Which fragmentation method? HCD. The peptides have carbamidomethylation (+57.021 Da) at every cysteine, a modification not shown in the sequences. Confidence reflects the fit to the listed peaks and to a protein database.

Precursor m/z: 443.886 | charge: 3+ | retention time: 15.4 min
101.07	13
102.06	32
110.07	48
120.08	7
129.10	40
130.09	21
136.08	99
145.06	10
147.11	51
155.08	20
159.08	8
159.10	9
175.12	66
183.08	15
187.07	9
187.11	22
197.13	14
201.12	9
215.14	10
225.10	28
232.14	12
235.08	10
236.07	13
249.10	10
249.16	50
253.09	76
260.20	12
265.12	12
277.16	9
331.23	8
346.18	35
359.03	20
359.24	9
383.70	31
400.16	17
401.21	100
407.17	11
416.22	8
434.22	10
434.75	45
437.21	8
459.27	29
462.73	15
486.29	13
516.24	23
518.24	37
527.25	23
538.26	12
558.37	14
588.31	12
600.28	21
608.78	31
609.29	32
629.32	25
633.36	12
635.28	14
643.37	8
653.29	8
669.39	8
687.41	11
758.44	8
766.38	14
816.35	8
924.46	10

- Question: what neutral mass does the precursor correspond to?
  From (m/z − 1.00728) × 3 we get 1328.636 Da.

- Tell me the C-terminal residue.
  It is arginine (R).

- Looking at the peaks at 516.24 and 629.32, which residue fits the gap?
  The residue mass of leucine or isoleucine (L/I) is 113.08, which matches the gap of 113.08.

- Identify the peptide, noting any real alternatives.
  #1 LYEGTHLDPER 0.99

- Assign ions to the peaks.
  immonium E = 102.06, immonium H = 110.07, immonium Y = 136.08, int GT = 159.08, y1 = 175.12, int EG = 187.07, a2 = 249.16, b2 = 277.16, y6(2+) = 383.70, y3 = 401.21, y7(2+) = 434.22, y8(2+) = 462.73, y4 = 516.24, y9-18(2+) = 518.24, y9(2+) = 527.25, y10-17(2+) = 600.28, y10(2+) = 608.78, y5 = 629.32, y6 = 766.38, y8 = 924.46

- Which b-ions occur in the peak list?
  b2.

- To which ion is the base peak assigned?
  The peak at m/z 401.21 is y3: the last 3 residues (PER), charge 1+.